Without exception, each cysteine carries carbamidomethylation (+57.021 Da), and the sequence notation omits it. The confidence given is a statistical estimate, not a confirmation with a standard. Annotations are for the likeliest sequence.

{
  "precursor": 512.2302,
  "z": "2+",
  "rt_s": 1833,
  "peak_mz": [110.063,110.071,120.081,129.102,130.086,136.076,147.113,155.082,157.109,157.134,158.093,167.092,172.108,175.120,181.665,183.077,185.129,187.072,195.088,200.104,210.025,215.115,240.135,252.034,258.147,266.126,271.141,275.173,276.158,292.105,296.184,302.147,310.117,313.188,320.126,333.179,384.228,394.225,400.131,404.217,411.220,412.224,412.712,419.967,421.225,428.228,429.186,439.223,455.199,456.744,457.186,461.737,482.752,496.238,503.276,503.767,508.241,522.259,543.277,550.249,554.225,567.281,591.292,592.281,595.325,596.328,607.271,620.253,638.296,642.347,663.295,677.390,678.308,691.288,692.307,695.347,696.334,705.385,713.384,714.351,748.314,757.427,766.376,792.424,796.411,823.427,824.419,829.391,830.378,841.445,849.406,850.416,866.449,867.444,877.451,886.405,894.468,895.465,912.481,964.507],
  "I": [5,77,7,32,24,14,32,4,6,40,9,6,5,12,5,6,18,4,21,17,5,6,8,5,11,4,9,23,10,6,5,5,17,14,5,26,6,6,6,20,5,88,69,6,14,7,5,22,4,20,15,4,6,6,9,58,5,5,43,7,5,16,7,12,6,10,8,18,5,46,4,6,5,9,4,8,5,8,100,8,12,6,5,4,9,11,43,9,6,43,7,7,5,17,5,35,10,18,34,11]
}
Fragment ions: 147.113 = y1, 276.158 = y2, 333.179 = y3, 404.217 = y4, 567.281 = y5, 714.351 = y6, 886.405 = y8, 195.088 = b2, 310.117 = b3, 457.186 = b4, 620.253 = b5, 691.288 = b6, 748.314 = b7, 129.102 = y1-H2O, 130.086 = y1-NH3, 258.147 = y2-H2O, 696.334 = y6-H2O, 292.105 = b3-H2O, 167.092 = a2, 663.295 = a6, 320.126 = GDF internal, 110.071 = immonium H, 120.081 = immonium F, 136.076 = immonium Y
Match: HGDFYAGEK (99%)
Elemental formula: C46H62N12O15; Calculated mass: 1022.4458 Da; Mass error: +0.1 ppm; Intensity explained: 28%; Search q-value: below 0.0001; Protein match: Isocitrate dehydrogenase [NADP] 2 (icd-2, O53611); Location: 180-188; Neutral mass: 1022.446 Da

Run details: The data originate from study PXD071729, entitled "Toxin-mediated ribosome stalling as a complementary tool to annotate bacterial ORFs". Material from Mycobacterium tuberculosis H37Rv was analysed. Protein cleavage by trypsin. Note that the instrument was Orbitrap Eclipse.